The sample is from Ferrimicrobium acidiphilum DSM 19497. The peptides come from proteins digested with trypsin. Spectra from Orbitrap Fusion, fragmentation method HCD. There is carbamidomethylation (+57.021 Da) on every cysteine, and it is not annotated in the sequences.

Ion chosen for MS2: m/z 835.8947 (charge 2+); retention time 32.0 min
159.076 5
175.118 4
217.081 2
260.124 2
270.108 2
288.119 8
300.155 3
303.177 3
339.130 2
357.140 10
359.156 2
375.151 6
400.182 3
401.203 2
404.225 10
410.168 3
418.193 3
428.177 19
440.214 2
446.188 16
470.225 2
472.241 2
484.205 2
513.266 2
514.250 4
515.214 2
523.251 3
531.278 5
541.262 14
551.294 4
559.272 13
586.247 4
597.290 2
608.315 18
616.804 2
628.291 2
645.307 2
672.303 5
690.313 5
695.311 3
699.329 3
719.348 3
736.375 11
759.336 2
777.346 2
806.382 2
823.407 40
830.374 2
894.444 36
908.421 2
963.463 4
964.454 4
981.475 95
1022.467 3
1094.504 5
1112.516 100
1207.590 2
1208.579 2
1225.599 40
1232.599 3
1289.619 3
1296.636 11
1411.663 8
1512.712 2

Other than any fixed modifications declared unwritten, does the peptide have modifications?
No reportable modification.

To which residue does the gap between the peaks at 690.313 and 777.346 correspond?
The residue matching the gap of 87.033 is serine (S), residue mass 87.032.

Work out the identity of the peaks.
175.118 [y1 +R], 303.177 [y2 +Q], 404.225 [y3 +T], 551.294 [y4 +F], 608.315 [y5 +G], 736.375 [y6 +Q], 823.407 [y7 +S], 894.444 [y8 +A], 981.475 [y9 +S], 1112.516 [y10 +M], 1225.599 [y11 +L], 1296.636 [y12 +A], 1411.663 [y13 +D], 1512.712 [y14 +T], 159.076 [b2 +SA], 260.124 [b3 +T], 375.151 [b4 +D], 446.188 [b5 +A], 559.272 [b6 +L], 690.313 [b7 +M], 777.346 [b8 +S], 719.348 [y6-17], 806.382 [y7-17], 963.463 [y9-18], 964.454 [y9-17], 1094.504 [y10-18], 1207.590 [y11-18], 1208.579 [y11-17], 357.140 [b4-18], 428.177 [b5-18], 541.262 [b6-18], 672.303 [b7-18], 759.336 [b8-18], 830.374 [b9-18], 418.193 [a5], 531.278 [a6], 217.081 [int(TD)], 270.108 [int(ATD-18)], 288.119 [int(ATD)], 300.155 [int(DAL)], 359.156 [int(ATDA)], 401.203 [int(TDAL)]

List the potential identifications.
SATDALMSASQGFTQR
Posterior probability: 99%
Other possibilities: n/a

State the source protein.
Chaperone protein DnaK (dnaK, A0A0D8FY77), residues 558 to 573.

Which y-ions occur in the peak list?
y1, y2, y3, y4, y5, y6, y7, y8, y9, y10, y11, y12, y13 and y14.

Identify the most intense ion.
m/z 1112.516: y10, the last 10 residues (MSASQGFTQR), charge 1+.

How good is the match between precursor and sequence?
Error +1.1 ppm vs. calculated m/z 835.8938.